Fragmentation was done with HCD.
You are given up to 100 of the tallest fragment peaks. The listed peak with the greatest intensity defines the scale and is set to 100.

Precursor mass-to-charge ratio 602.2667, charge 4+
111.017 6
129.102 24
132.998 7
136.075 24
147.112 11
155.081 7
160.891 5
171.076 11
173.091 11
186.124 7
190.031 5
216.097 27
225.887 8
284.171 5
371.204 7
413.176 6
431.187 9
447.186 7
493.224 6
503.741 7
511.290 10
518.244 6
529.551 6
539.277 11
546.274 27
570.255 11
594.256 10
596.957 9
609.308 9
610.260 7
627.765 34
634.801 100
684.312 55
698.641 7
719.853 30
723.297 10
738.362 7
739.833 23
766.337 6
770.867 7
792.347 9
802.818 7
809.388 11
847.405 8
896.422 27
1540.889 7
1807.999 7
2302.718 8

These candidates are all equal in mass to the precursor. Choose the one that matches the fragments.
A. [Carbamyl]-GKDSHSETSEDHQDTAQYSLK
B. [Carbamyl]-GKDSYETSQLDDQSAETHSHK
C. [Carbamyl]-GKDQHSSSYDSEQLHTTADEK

B, namely [Carbamyl]-GKDSYETSQLDDQSAETHSHK.

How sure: 0.99
Peaks accounted for:
ion	m/z
y12++	684.312
y11++	627.765
b4++	216.097
y8	896.422
y1-H2O	129.102
imm(Y)	136.075
y13-NH3++	739.833
y1	147.112
y7	809.388
y10++	570.255
b5	594.256
b6	723.297
b4	431.187
y5	609.308
y9-H2O++	503.741
y6	738.362
b8-H2O++	447.186
y3	371.204
b4-H2O	413.176
y2	284.171